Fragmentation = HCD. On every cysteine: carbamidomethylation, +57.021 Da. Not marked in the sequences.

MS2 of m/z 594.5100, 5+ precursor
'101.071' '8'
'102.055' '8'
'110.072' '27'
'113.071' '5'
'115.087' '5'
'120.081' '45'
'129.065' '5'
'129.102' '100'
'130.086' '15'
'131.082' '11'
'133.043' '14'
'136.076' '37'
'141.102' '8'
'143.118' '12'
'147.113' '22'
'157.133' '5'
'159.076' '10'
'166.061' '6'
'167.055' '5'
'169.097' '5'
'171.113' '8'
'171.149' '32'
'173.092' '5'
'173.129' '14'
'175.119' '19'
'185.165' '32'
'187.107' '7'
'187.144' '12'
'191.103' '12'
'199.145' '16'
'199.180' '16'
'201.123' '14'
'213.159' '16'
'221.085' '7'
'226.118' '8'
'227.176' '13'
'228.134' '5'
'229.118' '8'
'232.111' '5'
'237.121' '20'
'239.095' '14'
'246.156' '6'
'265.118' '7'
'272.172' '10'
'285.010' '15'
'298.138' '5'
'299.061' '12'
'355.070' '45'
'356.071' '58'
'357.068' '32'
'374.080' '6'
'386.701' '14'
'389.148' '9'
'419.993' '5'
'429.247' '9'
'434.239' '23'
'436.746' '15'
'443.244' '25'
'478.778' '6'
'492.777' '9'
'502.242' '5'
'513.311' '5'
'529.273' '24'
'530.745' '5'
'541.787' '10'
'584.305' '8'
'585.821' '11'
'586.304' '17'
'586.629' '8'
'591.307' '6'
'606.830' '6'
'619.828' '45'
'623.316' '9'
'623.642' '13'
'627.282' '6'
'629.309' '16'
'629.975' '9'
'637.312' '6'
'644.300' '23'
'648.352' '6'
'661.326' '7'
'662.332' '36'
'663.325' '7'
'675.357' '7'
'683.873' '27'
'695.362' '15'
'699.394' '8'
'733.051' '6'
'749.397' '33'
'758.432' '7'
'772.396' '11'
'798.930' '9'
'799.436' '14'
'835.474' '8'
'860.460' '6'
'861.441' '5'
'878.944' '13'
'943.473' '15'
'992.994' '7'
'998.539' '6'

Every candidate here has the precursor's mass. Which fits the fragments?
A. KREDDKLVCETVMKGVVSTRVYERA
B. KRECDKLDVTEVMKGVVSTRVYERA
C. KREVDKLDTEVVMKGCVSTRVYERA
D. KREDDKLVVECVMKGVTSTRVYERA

D, namely KREDDKLVVECVMKGVTSTRVYERA.

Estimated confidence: 0.99
Assigned peaks:
| m/z | ion |
|---|---|
| 102.055 | E immonium |
| 133.043 | C(cam) immonium |
| 136.076 | Y immonium |
| 246.156 | y2 |
| 386.701 | b6(2+) |
| 389.148 | int. VEC |
| 434.239 | b7-18(2+) |
| 443.244 | b7(2+) |
| 492.777 | b8(2+) |
| 529.273 | b4 |
| 541.787 | y9(2+) |
| 586.304 | y15(3+) |
| 591.307 | y10(2+) |
| 606.830 | b10(2+) |
| 619.828 | y11(2+) |
| 627.282 | b5-17 |
| 629.309 | y16(3+) |
| 644.300 | b5 |
| 662.332 | y17(3+) |
| 675.357 | y12-17(2+) |
| 683.873 | y12(2+) |
| 695.362 | y18(3+) |
| 733.051 | y19(3+) |
| 749.397 | y13(2+) |
| 772.396 | b6 |
| 798.930 | y14(2+) |
| 799.436 | y14(2+) isotope |
| 878.944 | y15(2+) |
| 943.473 | y16(2+) |
| 992.994 | y17(2+) |